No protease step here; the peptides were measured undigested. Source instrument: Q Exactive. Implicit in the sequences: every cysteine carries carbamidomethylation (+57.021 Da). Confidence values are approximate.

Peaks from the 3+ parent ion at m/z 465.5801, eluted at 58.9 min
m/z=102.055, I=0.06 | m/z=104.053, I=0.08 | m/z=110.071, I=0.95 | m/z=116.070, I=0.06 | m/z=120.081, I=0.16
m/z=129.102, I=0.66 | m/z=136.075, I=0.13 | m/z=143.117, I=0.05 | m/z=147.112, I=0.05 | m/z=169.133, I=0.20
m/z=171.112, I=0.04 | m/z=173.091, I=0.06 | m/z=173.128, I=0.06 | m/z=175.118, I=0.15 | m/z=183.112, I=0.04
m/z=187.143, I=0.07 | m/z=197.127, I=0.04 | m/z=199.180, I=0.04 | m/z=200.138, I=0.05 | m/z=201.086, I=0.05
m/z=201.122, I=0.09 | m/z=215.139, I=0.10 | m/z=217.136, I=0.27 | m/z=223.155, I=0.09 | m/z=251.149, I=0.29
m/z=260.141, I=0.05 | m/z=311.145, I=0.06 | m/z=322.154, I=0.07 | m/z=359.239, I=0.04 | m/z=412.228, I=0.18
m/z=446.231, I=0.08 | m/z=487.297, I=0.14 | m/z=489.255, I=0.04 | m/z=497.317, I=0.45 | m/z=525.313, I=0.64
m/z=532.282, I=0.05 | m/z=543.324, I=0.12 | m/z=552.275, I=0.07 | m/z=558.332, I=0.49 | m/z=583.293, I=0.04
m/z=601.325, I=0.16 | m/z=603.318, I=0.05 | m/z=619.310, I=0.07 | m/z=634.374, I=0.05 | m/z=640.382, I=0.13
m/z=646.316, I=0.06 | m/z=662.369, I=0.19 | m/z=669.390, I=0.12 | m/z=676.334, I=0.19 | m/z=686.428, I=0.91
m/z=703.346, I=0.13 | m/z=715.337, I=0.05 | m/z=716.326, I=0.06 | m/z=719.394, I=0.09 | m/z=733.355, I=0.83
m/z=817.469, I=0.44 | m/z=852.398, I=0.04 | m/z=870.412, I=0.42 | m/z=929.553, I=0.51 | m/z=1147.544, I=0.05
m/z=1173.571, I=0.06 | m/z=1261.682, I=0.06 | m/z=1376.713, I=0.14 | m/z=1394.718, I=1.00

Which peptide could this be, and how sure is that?
1) RAPSIHGGSGGRGVS (0.99)

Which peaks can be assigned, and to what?
- 532.282: y6
- 619.310: y7
- 676.334: y8
- 733.355: y9
- 870.412: y10
- 412.228: b4
- 525.313: b5
- 662.369: b6
- 719.394: b7
- 715.337: y9-H2O
- 716.326: y9-NH3
- 852.398: y10-H2O
- 1173.571: b13-NH3
- 497.317: a5
- 634.374: a6
- 1394.718: precursor
- 110.071: imm(H)

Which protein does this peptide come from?
Keratin, type I cytoskeletal 19 (Krt19, P19001), residues 32 to 46.

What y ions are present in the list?
y6, y7, y8, y9 and y10.

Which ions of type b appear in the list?
b4, b5, b6 and b7.